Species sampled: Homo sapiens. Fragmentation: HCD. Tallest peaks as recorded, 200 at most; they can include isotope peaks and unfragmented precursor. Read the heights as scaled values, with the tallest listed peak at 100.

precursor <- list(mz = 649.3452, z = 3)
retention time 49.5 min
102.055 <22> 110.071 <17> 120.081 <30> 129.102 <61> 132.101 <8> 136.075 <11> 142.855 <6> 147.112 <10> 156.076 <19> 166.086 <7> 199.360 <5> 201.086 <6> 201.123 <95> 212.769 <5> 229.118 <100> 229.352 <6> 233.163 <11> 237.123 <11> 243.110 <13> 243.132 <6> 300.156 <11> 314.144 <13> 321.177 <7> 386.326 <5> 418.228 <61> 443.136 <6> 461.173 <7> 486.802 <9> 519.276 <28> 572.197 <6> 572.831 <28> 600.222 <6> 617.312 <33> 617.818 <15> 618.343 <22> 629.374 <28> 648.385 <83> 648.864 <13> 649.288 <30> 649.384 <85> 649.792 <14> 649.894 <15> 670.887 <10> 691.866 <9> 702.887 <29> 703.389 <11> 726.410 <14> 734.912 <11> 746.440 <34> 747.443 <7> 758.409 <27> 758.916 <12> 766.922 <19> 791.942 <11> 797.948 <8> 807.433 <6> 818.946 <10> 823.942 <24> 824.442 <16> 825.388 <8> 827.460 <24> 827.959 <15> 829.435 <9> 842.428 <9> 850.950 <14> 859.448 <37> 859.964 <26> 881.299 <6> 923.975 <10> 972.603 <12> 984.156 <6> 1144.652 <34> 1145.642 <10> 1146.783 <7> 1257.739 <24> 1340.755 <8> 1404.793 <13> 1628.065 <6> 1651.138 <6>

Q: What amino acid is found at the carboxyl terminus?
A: Lysine, symbol K.

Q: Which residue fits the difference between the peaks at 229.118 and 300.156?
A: The gap amounts to 71.038; the matching residue is alanine (A) at residue mass 71.037.

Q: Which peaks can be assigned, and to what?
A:
  147.112 y1 +K
  321.177 y3 +SS
  418.228 y4 +P
  519.276 y5 +T
  618.343 y6 +V
  746.440 y7 +K
  972.603 y9 +LI
  486.802 y9 2+
  1144.652 y11 +GD
  572.831 y11 2+
  1257.739 y12 +L
  629.374 y12 2+
  1404.793 y13 +M[Oxidation]
  702.887 y13 2+
  766.922 y14 2+ +Q
  823.942 y15 2+ +N
  859.448 y16 2+ +A
  923.975 y17 2+ +E
  229.118 b2 +VE
  300.156 b3 +A
  129.102 y1-H2O
  670.887 y13-CH4SO 2+
  758.409 y14-NH3 2+
  791.942 y15-CH4SO 2+
  827.460 y16-CH4SO 2+
  850.950 y16-NH3 2+
  201.123 a2
  201.086 int. EA
  243.110 int. NQ
  314.144 int. ANQ
  102.055 imm. E
  703.389 y13 2+ 13C
  747.443 y7 13C
  758.916 y14-NH3 2+ 13C
  824.442 y15 2+ 13C
  827.959 y16-CH4SO 2+ 13C

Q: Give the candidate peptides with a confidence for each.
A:
1) VEANQM[Oxidation]LGDLIKVTPSSK [0.99]

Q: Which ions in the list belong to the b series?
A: b2 and b3.

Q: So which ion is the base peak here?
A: The signal at m/z 229.118 is annotated b2: the first 2 residues (VE), charge 1+.